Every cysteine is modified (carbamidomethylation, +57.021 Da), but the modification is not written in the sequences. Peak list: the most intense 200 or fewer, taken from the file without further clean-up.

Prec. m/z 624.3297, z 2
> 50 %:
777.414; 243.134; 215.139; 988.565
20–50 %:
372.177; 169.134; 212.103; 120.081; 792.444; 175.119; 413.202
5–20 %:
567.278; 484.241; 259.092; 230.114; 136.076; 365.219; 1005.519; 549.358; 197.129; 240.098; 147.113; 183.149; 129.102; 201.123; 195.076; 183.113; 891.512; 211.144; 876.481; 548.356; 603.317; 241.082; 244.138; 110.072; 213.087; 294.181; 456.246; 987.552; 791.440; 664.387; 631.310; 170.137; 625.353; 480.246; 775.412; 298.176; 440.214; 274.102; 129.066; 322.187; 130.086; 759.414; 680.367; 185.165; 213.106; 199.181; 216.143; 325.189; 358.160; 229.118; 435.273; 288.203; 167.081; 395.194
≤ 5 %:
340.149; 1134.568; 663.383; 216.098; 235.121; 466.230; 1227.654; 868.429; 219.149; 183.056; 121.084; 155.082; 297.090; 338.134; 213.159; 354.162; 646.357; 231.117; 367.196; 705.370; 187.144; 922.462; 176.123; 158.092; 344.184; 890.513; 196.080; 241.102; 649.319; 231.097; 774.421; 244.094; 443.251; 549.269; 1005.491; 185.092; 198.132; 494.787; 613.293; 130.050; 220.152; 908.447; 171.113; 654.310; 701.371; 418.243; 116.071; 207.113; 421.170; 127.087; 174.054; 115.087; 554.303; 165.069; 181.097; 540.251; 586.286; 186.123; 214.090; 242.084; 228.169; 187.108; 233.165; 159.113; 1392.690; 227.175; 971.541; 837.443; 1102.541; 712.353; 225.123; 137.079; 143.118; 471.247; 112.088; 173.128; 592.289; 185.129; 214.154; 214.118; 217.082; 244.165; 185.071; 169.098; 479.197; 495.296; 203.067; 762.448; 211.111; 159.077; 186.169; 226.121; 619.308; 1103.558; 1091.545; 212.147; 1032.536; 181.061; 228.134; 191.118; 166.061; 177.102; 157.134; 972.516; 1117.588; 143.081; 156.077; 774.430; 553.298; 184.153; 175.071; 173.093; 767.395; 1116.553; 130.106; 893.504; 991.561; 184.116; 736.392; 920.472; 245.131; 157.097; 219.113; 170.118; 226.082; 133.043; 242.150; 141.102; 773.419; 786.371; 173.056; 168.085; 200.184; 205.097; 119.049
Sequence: IEEVPLSDAFK [99%]
Monoisotopic mass: 1246.6445 Da; Bond coverage: 10 of 10; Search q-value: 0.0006; Neutral mass: 1246.645 Da; Residues whose order the peaks leave open: none
Assigned peaks: 147.113 -> y1; 294.181 -> y2; 365.219 -> y3; 480.246 -> y4; 567.278 -> y5; 680.367 -> y6; 777.414 -> y7; 876.481 -> y8; 1005.519 -> y9; 1134.568 -> y10; 243.134 -> b2; 372.177 -> b3; 471.247 -> b4; 129.102 -> y1-H2O; 130.086 -> y1-NH3; 549.269 -> y5-H2O; 1116.553 -> y10-H2O; 225.123 -> b2-H2O; 354.162 -> b3-H2O; 215.139 -> a2; 344.184 -> a3; 443.251 -> a4; 169.134 -> int VP-CO; 173.128 -> int LS-CO; 175.071 -> int SD-CO; 183.113 -> int LS-H2O; 183.149 -> int PL-CO; 191.118 -> int AF-CO; 197.129 -> int VP; 201.123 -> int LS; 203.067 -> int SD; 211.144 -> int PL; 219.113 -> int AF; 229.118 -> int EV; 231.097 -> int EE-CO; 241.082 -> int EE-H2O; 259.092 -> int EE; 274.102 -> int SDA; 298.176 -> int PLS; 340.149 -> int EEV-H2O; 358.160 -> int EEV; 413.202 -> int PLSD; 421.170 -> int SDAF; 484.241 -> int PLSDA; 631.310 -> int PLSDAF; 120.081 -> immonium F; 121.084 -> immonium F 13C; 130.106 -> y1-H2O 13C; 170.137 -> int VP-CO 13C; 184.116 -> int LS-H2O 13C; 184.153 -> int PL-CO 13C; 198.132 -> int VP 13C; 212.147 -> int PL 13C; 216.143 -> a2 13C; 242.084 -> int EE-H2O 13C; 244.138 -> b2 13C

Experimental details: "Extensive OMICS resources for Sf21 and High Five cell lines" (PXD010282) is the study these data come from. The study's record names Spodoptera frugiperda and Trichoplusia ni. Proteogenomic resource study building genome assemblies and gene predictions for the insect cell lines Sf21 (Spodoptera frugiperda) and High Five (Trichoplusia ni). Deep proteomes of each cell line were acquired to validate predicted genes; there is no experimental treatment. Experimental condition: strain: Sf21; material: cells; extract: tryptic peptides, high pH reversed-phase prefractionated; method: MaxQuant Andromeda peak list, HCD FTMS. Proteins were digested with trypsin. Note that fragments of known charge are reported as if singly charged.